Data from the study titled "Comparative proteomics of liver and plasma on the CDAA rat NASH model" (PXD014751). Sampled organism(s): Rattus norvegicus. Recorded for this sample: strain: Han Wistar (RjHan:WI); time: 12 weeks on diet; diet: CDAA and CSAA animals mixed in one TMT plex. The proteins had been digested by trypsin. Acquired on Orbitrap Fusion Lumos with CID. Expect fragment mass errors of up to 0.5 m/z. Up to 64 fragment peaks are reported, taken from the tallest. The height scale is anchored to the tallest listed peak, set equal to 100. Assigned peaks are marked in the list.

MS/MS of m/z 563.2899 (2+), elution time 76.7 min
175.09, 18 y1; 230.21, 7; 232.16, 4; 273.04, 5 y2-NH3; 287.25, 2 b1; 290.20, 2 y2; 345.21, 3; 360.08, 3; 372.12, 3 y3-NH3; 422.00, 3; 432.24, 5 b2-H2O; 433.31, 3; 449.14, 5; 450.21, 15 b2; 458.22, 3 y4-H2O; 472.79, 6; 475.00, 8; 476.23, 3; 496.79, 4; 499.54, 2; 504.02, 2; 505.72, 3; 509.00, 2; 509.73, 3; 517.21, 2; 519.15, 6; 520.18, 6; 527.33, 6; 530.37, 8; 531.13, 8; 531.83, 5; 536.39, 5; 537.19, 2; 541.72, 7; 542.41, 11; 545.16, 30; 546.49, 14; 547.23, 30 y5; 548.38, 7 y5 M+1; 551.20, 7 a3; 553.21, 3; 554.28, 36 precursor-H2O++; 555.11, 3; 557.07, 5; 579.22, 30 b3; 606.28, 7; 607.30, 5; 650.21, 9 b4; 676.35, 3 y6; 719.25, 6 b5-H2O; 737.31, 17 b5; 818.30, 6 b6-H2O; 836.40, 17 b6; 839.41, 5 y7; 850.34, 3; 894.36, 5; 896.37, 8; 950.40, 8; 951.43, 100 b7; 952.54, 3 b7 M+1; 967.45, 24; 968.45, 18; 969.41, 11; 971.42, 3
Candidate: [TMT6plex]-GYEASVDR [very high, 99%]
Mods: a TMT 6/10/11-plex tag on the N-terminus
Error: -1.1 ppm
Explained intensity: 55%
Bond coverage: 7 of 7
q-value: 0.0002
From protein: Protein-glutamine gamma-glutamyltransferase 2 (Tgm2, Q9WVJ6)